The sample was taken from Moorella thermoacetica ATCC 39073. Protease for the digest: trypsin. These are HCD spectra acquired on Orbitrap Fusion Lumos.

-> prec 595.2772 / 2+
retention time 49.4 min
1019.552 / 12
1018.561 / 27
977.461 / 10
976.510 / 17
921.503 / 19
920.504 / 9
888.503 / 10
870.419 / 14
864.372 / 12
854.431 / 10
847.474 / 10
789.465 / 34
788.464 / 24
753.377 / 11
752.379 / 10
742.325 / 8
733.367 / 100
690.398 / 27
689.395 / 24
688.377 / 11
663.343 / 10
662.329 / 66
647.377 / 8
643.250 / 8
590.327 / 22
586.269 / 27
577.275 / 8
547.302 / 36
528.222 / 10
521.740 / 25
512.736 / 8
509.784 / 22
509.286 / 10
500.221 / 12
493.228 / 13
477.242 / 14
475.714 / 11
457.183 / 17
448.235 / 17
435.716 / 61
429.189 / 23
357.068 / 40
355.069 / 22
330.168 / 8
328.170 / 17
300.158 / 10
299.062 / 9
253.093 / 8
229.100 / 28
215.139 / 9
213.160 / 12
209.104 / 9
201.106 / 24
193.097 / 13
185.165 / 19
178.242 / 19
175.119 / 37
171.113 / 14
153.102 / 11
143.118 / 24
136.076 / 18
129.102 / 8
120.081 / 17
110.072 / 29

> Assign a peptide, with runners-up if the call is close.
FGDHADVMAAR
How sure: confident, 99%
Other candidates: none found

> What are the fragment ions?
[(110.07, "Imm-H"), (120.08, "Imm-F"), (175.12, "y1"), (429.19, "a4"), (435.72, "y8²⁺"), (448.24, "y4"), (457.18, "b4"), (493.23, "y9²⁺"), (512.74, "y10-H2O²⁺"), (521.74, "y10²⁺"), (528.22, "b5"), (547.30, "y5"), (586.27, "precursor-H2O²⁺"), (643.25, "b6"), (662.33, "y6"), (733.37, "y7"), (870.42, "y8")]

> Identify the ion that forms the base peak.
m/z 733.367 is labelled y7, which refers to the last 7 residues (ADVMAAR), charge 1+.